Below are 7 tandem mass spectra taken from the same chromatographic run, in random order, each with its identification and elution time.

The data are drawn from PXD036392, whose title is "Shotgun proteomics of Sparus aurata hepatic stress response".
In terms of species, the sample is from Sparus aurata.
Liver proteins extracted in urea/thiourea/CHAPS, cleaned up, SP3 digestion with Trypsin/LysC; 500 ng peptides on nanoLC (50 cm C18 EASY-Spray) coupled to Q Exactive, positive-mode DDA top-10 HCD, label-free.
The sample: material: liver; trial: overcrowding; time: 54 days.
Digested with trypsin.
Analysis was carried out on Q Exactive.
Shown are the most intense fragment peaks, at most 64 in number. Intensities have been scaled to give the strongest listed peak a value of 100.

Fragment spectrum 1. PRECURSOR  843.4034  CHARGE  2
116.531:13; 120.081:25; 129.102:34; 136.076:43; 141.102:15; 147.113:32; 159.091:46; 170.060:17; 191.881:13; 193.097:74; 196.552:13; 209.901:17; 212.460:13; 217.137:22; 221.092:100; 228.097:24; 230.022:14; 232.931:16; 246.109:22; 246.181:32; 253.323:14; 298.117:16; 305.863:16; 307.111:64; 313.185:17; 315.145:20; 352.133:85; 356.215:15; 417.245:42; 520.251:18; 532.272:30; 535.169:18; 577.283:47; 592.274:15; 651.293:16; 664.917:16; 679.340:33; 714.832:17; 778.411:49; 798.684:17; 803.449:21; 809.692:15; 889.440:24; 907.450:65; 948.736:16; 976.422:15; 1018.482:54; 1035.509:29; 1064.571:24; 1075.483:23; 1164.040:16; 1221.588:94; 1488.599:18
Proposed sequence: GYMIWQEVFDNGVK, probability 99%
Fragment matches:
- y1, 147.113
- y2, 246.181
- y4, 417.245
- y5, 532.272
- y6, 679.340
- y7, 778.411
- y8, 907.450
- y9, 1035.509
- y10, 1221.588
- b2, 221.092
- b3, 352.133
- b5, 651.293
- y1-H2O, 129.102
- y8-H2O, 889.440
- y9-NH3, 1018.482
- a2, 193.097
- WQ internal, 315.145
- immonium F, 120.081
- immonium Y, 136.076
- immonium W, 159.091
tR = 142.0 min

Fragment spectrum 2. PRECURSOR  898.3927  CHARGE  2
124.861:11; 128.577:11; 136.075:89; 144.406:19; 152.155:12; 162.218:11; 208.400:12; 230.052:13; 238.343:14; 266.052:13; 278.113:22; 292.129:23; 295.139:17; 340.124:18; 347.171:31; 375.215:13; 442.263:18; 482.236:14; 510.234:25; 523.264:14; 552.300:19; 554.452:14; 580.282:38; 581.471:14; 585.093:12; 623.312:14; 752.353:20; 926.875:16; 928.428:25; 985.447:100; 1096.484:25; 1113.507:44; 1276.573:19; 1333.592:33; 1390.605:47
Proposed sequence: GGYQGGYQGGYQGGYQR, probability 99%
Fragment matches:
- y4, 523.264
- y5, 580.282
- y8, 928.428
- y9, 985.447
- y10, 1113.507
- y11, 1276.573
- y12, 1333.592
- y13, 1390.605
- b3, 278.113
- y10-NH3, 1096.484
- YQ internal, 292.129
- immonium Y, 136.075
tR = 40.2 min

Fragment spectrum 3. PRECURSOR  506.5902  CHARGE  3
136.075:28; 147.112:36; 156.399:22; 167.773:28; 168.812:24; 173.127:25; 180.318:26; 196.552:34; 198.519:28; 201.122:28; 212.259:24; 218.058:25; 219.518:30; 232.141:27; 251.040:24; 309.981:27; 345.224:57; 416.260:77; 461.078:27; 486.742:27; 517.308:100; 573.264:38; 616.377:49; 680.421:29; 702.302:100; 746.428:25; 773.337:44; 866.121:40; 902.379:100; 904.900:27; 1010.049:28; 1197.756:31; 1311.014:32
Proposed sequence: SREEAEAEVTALGR, probability 99%
Fragment matches:
- y2, 232.141
- y3, 345.224
- y4, 416.260
- y5, 517.308
- y6, 616.377
- b5, 573.264
- b6, 702.302
- b7, 773.337
- b8, 902.379
- VT-CO internal, 173.127
- VT internal, 201.122
tR = 41.5 min

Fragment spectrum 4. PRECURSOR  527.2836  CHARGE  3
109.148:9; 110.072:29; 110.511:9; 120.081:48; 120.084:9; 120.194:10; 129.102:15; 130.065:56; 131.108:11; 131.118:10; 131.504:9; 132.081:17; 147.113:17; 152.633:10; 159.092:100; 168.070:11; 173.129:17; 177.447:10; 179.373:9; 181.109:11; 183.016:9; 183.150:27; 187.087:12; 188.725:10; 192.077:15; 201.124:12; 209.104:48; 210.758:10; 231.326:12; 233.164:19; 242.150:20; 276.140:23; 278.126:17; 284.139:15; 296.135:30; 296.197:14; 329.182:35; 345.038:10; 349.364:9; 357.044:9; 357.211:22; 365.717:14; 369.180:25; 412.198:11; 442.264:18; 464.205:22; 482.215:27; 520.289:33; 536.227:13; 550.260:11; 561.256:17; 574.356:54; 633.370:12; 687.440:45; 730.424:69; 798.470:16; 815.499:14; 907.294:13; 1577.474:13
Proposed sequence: AHSWPWQISLQVK, probability 99%
Fragment matches:
- y1, 147.113
- y5, 574.356
- y6, 687.440
- y7, 815.499
- b2, 209.104
- b3, 296.135
- b4, 482.215
- y1-H2O, 129.102
- y3-NH3, 357.211
- y7-NH3, 798.470
- b3-H2O, 278.126
- b4-H2O, 464.205
- b5-H2O, 561.256
- a2, 181.109
- QIS internal, 329.182
- PWQ internal, 412.198
- QISL internal, 442.264
- immonium H, 110.072
- immonium W, 159.092
tR = 107.8 min

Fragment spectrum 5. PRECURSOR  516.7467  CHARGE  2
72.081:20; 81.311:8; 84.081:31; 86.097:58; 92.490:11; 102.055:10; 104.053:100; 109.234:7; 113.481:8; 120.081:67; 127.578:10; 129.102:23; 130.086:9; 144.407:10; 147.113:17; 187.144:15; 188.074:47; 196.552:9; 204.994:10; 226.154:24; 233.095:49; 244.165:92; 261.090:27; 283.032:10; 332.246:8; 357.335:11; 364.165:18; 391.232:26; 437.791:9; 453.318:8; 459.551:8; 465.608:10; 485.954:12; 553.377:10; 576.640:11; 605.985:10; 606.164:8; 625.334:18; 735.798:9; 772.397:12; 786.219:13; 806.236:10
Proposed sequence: MEFSFFPK, probability 99%
Fragment matches:
- y1, 147.113
- y2, 244.165
- y3, 391.232
- y5, 625.334
- y6, 772.397
- b2, 261.090
- y1-H2O, 129.102
- y1-NH3, 130.086
- y2-H2O, 226.154
- a2, 233.095
- immonium K-NH3, 84.081
- immonium E, 102.055
- immonium M, 104.053
- immonium F, 120.081
tR = 115.2 min

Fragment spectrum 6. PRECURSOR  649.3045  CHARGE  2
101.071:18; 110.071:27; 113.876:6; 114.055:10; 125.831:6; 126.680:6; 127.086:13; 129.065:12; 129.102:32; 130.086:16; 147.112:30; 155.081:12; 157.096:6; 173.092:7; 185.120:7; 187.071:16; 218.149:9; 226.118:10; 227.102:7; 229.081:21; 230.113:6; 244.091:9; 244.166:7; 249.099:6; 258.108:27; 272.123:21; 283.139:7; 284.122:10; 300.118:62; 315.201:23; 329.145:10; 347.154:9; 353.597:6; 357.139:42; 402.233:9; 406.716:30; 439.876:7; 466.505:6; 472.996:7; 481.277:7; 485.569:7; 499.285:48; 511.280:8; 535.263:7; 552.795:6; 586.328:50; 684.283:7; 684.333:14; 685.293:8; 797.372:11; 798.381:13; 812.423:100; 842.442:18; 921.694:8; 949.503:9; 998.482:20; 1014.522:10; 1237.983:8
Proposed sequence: (ac)-ADAGEPEGPERK, probability 99%
Fragment matches:
- y1, 147.112
- y5, 586.328
- y7, 812.423
- y7²⁺, 406.716
- y9, 998.482
- y10²⁺, 535.263
- b1, 114.055
- b2, 229.081
- b3, 300.118
- b4, 357.139
- y1-H2O, 129.102
- y1-NH3, 130.086
- a3, 272.123
- a4, 329.145
- AG-CO internal, 101.071
- GP-CO internal, 127.086
- AG internal, 129.065
- GP internal, 155.081
- DA internal, 187.071
- EP internal, 227.102
- DAG internal, 244.091
- AGE internal, 258.108
- GEP internal, 284.122
tR = 21.7 min

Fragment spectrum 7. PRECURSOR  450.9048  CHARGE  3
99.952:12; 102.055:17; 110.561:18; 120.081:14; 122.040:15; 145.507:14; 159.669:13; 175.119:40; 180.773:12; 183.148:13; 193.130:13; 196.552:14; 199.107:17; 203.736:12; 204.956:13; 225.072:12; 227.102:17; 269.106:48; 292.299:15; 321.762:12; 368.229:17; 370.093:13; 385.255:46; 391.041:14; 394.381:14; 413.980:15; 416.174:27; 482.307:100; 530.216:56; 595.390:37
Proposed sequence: MHFNPELPPLR, probability 99%
Fragment matches:
- y1, 175.119
- y3, 385.255
- y3²⁺, 193.130
- y4, 482.307
- y5, 595.390
- b2, 269.106
- b3, 416.174
- b4, 530.216
- y3-NH3, 368.229
- PE-CO internal, 199.107
- PE internal, 227.102
- immonium E, 102.055
- immonium F, 120.081
tR = 79.5 min